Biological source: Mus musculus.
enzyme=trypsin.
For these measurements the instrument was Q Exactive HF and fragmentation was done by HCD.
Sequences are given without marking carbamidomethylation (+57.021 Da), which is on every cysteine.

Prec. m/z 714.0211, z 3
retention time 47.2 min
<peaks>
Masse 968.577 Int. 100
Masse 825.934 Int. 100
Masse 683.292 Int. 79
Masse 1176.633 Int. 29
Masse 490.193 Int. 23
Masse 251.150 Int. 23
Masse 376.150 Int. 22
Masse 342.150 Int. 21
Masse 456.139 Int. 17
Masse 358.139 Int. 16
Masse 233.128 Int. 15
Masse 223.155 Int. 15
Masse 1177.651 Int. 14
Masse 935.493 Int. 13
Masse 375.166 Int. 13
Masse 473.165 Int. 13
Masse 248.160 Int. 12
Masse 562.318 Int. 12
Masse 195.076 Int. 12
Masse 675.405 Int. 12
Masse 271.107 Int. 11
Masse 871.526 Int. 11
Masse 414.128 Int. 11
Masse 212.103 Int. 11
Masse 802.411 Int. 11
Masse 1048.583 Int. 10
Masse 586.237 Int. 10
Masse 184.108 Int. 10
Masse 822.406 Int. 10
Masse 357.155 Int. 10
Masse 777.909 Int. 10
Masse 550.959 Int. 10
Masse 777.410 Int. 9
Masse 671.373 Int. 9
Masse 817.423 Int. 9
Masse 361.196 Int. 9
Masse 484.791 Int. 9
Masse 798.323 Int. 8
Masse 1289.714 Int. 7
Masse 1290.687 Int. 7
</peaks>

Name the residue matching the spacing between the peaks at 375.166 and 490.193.
The match is aspartate (D): gap 115.027, residue mass 115.027.

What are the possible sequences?
NPYDPPGRCDPPVISNITK
Confidence: very strong

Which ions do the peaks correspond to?
248.160 y2, 562.318 y5, 675.405 y6, 871.526 y8, 968.577 y9, 484.791 y9 2+, 777.410 y14 2+, 825.934 y15 2+, 212.103 b2, 375.166 b3, 490.193 b4, 817.423 y15-NH3 2+, 195.076 b2-NH3, 357.155 b3-H2O, 358.139 b3-NH3, 473.165 b4-NH3, 184.108 a2, 376.150 int. PYD, 586.237 int. PGRCD, 683.292 int. PPGRCD, 777.909 y14 2+ iso1
Likely co-fragmented peptide: HLQIIYEINQR, charge 2, m/z 713.89; its peaks: 251.150 b2, 822.406 y6, 935.493 y7, 1048.583 y8, 1176.633 y9, 1289.714 y10